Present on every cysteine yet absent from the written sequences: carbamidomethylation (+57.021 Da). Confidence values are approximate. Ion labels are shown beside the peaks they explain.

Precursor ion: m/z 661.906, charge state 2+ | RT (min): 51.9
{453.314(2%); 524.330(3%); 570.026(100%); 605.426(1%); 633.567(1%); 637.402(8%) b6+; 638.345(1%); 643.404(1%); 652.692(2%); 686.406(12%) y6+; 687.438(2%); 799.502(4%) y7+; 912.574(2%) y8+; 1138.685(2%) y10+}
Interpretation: LAPELIPSILEK 0.90
Precursor neutral mass: 1321.797 Da; Specificity: one end was not made by the enzyme; Order taken from the database: L1-A2, P3-E4, P7-K12

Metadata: Synthetic tryptic peptide pools, 1 h LC gradient, Orbitrap Fusion Lumos, DDA with HCD, ion trap CID, ETD fragmentation methods. The sample: run type: standard; material: synthetic tryptic peptide pool. MS2 fragmentation method: CID. Origin: chemical peptide synthesis.